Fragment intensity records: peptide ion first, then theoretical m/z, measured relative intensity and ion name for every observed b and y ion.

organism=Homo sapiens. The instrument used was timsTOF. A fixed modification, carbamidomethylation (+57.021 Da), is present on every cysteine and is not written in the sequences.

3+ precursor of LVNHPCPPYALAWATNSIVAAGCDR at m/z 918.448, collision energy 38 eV
mz[575.2791]=287 <b10++>
mz[578.2351]=494 <y5>
mz[649.2722]=747 <y6>
mz[748.3406]=678 <y7>
mz[846.4218]=1000 <b15++>
mz[861.4247]=149 <y8>
mz[903.4432]=494 <b16++>
mz[948.4567]=689 <y9>
mz[1062.4996]=138 <y10>
mz[1149.5510]=621 <b10>
mz[1163.5474]=1000 <y11>

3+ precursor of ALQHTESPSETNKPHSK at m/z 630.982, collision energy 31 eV
mz[468.2565]=940 <y4>
mz[596.3515]=436 <y5>
mz[680.3362]=664 <b6>
mz[710.3944]=535 <y6>
mz[721.3495]=1000 <y13++>
mz[767.3682]=257 <b7>
mz[1295.5862]=456 <b12>

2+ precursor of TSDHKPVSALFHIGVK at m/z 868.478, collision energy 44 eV
mz[416.2867]=431 <y4>
mz[441.1729]=1000 <b4>
mz[569.2678]=520 <b5>
mz[666.3206]=657 <b6>
mz[884.5353]=294 <y8>
mz[1167.6885]=392 <y11>
mz[1183.6106]=608 <b11>

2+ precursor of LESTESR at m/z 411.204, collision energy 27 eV
mz[243.1339]=196 <b2>
mz[262.1510]=200 <y2>
mz[391.1936]=422 <y3>
mz[492.2412]=270 <y4>
mz[579.2733]=1000 <y5>
mz[647.2883]=239 <b6>
mz[708.3159]=539 <y6>

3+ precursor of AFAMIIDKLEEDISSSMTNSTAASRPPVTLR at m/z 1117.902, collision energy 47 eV
mz[219.1128]=625 <b2>
mz[290.1499]=1000 <b3>
mz[421.1904]=529 <b4>
mz[534.2745]=471 <b5>
mz[647.3585]=914 <b6>
mz[682.4246]=519 <y6>
mz[762.3855]=279 <b7>
mz[888.4571]=529 <y17++>
mz[890.4804]=96 <b8>
mz[931.9731]=817 <y18++>
mz[988.5151]=981 <y19++>
mz[1003.5645]=452 <b9>
mz[1046.0286]=404 <y20++>
mz[1048.9976]=625 <b19++>
mz[1110.5499]=673 <y21++>
mz[1175.0712]=1000 <y22++>
mz[1231.6132]=289 <y23++>
mz[1261.6497]=96 <b11>
mz[1295.6606]=87 <y24++>
mz[1353.1742]=510 <y25++>
mz[1409.7162]=760 <y26++>

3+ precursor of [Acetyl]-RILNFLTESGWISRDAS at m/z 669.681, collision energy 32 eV
mz[515.2900]=417 <b8++>
mz[587.3168]=1000 <b10++>
mz[648.3311]=476 <y6>
mz[661.3228]=718 <y12++>
mz[780.4145]=854 <b13++>
mz[834.4105]=369 <y7>
mz[891.4319]=718 <y8>
mz[1107.5065]=854 <y10>

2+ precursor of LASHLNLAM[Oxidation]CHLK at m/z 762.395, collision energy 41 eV
mz[409.2194]=748 <b4>
mz[522.3035]=1000 <b5>
mz[704.3218]=616 <y5>
mz[749.4304]=636 <b7>
mz[775.3589]=455 <y6>
mz[888.4430]=232 <y7>
mz[1115.5699]=202 <y9>
mz[1252.6289]=111 <y10>

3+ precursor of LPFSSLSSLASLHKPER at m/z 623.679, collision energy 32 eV
mz[358.2125]=84 <b3>
mz[401.2143]=546 <y3>
mz[445.2445]=160 <b4>
mz[529.3093]=462 <y4>
mz[612.8384]=1000 <y11++>
mz[666.3682]=555 <y5>
mz[669.3804]=277 <y12++>
mz[712.8964]=739 <y13++>
mz[756.4125]=580 <y14++>
mz[779.4523]=395 <y6>
mz[783.4379]=185 <b15++>
mz[819.4247]=403 <b8>
mz[829.9467]=546 <y15++>
mz[847.9592]=445 <b16++>
mz[866.4843]=302 <y7>
mz[937.5214]=462 <y8>
mz[1137.6375]=739 <y10>
mz[1224.6696]=84 <y11>

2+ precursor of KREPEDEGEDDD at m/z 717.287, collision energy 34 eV
mz[249.0717]=235 <y2>
mz[285.2033]=608 <b2>
mz[364.0987]=481 <y3>
mz[414.2459]=275 <b3>
mz[493.1413]=395 <y4>
mz[511.2987]=173 <b4>
mz[550.1627]=346 <y5>
mz[640.3413]=528 <b5>
mz[679.2053]=380 <y6>
mz[755.3682]=1000 <b6>
mz[794.2322]=207 <y7>
mz[884.4108]=750 <b7>
mz[923.2748]=198 <y8>
mz[941.4323]=77 <b8>
mz[1020.3276]=213 <y9>
mz[1070.4749]=302 <b9>
mz[1149.3702]=253 <y10>
mz[1185.5018]=71 <b10>
mz[1305.4713]=225 <y11>

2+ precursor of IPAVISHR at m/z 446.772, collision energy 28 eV
mz[282.1812]=296 <b3>
mz[312.1779]=338 <y2>
mz[381.2496]=120 <b4>
mz[399.2099]=285 <y3>
mz[512.2939]=588 <y4>
mz[611.3624]=482 <y5>
mz[682.3995]=1000 <y6>
mz[779.4523]=753 <y7>

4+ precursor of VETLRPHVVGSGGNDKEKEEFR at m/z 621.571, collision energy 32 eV
mz[300.1792]=609 <b5++>
mz[322.1874]=887 <y2>
mz[330.1660]=286 <b3>
mz[417.2350]=767 <b7++>
mz[451.2299]=797 <y3>
mz[466.7693]=646 <b8++>
mz[516.3035]=865 <b9++>
mz[544.8142]=624 <b10++>
mz[580.2725]=707 <y4>
mz[599.3511]=579 <b5>
mz[645.3517]=556 <b13++>
mz[654.8126]=1000 <y11++>
mz[696.4039]=368 <b6>
mz[698.3286]=962 <y12++>
mz[708.3675]=346 <y5>
mz[726.8393]=669 <y13++>
mz[759.8866]=481 <b15++>
mz[776.3735]=978 <y14++>
mz[833.4628]=331 <b7>
mz[837.4101]=444 <y6>
mz[932.5312]=188 <b8>
mz[965.5051]=346 <y7>
mz[1080.5320]=556 <y8>
mz[1081.5454]=203 <b20++>
mz[1308.6179]=256 <y11>

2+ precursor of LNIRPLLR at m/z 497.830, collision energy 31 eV
mz[175.1190]=340 <y1>
mz[228.1343]=77 <b2>
mz[288.2030]=210 <y2>
mz[341.2183]=140 <b3>
mz[401.2871]=233 <y3>
mz[497.3194]=273 <b4>
mz[498.3398]=1000 <y4>
mz[594.3722]=221 <b5>
mz[654.4410]=140 <y5>
mz[707.4563]=361 <b6>
mz[767.5250]=154 <y6>
mz[820.5403]=455 <b7>
mz[881.5679]=126 <y7>

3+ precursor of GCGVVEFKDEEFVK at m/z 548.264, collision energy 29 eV
mz[447.7320]=958 <y7++>
mz[651.3348]=529 <y5>
mz[684.8559]=504 <y11++>
mz[713.3666]=893 <y12++>
mz[766.3618]=488 <y6>
mz[793.3820]=355 <y13++>
mz[894.4567]=1000 <y7>
mz[1041.5251]=339 <y8>
mz[1170.5677]=421 <y9>